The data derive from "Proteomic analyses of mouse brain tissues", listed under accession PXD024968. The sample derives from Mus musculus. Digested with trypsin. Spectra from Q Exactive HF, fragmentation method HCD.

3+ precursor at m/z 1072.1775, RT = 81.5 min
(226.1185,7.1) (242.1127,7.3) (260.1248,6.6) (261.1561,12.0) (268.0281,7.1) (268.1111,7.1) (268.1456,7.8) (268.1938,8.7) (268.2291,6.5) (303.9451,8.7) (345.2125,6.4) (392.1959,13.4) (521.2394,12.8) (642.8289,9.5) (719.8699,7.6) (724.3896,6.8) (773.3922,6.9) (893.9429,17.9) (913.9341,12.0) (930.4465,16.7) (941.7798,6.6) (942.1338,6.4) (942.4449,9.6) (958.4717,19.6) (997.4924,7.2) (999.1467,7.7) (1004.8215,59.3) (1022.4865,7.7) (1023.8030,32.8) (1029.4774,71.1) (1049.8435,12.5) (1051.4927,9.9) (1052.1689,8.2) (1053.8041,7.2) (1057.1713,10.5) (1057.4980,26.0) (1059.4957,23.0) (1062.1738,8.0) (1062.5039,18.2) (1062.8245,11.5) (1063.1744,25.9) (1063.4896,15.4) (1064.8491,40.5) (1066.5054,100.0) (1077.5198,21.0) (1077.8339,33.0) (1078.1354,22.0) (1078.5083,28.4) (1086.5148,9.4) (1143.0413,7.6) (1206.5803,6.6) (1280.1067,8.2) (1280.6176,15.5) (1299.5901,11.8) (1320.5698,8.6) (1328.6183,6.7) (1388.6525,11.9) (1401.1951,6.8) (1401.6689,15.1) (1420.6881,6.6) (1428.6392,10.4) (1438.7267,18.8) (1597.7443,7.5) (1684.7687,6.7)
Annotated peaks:
261.1561 y2 +NK
392.1959 y3 +M
942.4449 y8
1299.5901 y13
1428.6392 y14 +E
913.9341 y17++ +RLE
1078.5083 y20++ +ISE
1143.0413 y21++ +E
1328.6183 y24++ +ELE
1004.8215 y27+++ +LSR
930.4465 b8
1059.4957 b9 +E
1388.6525 b12 +ISE
893.9429 b15++ +RLE
958.4717 b16++ +E
1022.4865 b18++ +AG
1086.5148 b20++ +GA
1280.1067 b24++
521.2394 b9-H2O++
1077.5198 b20-H2O++
1066.5054 p-NH3+++
242.1127 int. ATS-H2O
260.1248 int. ATS
1280.6176 b24++ isotope
Suggested sequence: SDLSRELEEISERLEEAGGATSAQIEMNK plus a sodium ion in place of a proton (+21.982 Da), site not determined
ID confidence: 40%
Alternative assignments: none of these, 60%
Neutral mass: 3213.511 Da